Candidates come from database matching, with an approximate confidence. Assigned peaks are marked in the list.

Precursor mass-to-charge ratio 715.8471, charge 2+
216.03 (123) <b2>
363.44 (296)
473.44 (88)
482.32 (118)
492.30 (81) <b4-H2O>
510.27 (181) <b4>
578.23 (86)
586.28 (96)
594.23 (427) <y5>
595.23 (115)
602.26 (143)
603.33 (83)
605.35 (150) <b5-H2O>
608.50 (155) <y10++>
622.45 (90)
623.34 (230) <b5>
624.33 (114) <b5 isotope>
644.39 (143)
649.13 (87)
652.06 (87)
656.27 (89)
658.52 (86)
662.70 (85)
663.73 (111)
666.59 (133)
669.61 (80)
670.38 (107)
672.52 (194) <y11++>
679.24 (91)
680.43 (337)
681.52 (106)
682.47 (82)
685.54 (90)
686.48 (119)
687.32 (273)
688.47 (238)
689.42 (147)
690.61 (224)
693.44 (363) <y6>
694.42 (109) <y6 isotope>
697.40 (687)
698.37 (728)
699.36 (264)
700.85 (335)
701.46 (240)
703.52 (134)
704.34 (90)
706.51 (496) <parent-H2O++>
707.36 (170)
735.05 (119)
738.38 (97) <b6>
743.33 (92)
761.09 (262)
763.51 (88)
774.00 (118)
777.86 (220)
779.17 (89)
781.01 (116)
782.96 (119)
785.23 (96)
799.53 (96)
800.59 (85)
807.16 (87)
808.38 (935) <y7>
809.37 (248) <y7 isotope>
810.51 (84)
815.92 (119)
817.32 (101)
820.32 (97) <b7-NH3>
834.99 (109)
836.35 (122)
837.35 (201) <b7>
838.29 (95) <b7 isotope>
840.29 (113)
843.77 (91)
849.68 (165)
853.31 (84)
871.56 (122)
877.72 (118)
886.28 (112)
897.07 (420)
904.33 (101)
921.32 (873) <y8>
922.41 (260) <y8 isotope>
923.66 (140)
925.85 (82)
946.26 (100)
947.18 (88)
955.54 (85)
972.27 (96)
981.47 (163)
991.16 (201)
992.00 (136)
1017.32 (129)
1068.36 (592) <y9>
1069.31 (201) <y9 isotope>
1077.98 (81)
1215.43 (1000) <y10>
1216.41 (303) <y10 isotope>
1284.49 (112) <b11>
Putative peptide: SQFFIDVC[+45.9877]NALK (prob. 0.99)
Modifications: methylthio (MMTS) blocking on C8
Monoisotopic mass: 1429.6734 Da
Intensity explained: 40%
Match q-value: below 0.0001
Observed mass: 1429.680 Da
Stretches of unproven order: C8-L11

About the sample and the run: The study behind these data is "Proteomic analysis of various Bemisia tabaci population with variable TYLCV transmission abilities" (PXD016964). Sample: Bemisia tabaci. Sample conditions: material: whole adult insects; medium: cotton seedlings. Proteins were cut into peptides with trypsin. The measurements were made on LTQ Orbitrap Velos. Fragment m/z values are accurate only to about 0.5.